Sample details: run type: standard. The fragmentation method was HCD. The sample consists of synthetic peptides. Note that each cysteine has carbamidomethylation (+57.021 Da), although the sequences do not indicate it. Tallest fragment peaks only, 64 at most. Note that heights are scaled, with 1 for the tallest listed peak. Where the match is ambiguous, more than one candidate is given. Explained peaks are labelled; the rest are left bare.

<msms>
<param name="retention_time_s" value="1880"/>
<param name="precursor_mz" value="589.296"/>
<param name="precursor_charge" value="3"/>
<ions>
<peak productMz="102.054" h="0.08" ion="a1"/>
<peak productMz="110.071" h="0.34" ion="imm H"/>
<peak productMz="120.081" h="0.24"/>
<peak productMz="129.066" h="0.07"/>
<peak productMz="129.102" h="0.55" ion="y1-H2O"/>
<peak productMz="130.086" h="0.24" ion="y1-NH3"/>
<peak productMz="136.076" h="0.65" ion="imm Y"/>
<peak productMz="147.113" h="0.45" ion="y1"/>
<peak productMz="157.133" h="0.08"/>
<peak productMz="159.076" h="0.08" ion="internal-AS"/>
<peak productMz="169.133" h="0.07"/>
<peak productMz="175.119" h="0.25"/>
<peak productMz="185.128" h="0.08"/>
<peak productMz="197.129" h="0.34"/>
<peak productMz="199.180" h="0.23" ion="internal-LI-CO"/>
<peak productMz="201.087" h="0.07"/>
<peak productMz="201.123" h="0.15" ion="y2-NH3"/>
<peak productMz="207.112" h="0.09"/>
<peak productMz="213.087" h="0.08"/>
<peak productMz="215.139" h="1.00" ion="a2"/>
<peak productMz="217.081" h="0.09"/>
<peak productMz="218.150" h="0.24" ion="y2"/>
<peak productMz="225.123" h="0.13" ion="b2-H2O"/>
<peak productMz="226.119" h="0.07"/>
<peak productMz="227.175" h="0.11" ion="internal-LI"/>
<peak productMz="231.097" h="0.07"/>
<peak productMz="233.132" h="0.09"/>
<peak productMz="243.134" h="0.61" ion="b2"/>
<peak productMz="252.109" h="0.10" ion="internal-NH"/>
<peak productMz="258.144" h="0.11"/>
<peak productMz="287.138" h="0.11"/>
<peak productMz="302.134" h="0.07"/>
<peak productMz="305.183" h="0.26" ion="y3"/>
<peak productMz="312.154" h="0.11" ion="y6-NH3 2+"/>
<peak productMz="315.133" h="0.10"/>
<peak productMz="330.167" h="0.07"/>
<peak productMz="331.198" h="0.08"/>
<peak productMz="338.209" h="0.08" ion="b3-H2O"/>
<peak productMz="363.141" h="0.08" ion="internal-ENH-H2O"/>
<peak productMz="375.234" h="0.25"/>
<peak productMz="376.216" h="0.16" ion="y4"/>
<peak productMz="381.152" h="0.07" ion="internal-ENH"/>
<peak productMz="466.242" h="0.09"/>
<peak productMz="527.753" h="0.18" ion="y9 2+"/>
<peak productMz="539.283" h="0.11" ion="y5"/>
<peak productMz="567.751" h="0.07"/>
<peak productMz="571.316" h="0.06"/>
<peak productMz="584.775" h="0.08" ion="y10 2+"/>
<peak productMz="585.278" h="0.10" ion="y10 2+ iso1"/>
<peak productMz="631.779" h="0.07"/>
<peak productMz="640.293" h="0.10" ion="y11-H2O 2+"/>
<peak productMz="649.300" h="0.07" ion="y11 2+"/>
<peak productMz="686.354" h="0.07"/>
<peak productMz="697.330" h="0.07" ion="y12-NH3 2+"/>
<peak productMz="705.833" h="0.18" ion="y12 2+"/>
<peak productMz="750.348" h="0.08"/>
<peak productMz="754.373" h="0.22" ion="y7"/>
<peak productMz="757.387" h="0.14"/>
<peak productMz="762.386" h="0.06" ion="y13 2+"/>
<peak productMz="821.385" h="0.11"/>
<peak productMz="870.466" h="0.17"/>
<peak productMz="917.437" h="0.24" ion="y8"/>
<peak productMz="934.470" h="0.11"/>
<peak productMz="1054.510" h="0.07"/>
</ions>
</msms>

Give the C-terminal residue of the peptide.
Lysine, written K.

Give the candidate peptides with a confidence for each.
ELILENHYNTYASAK
Confidence in the match: 99%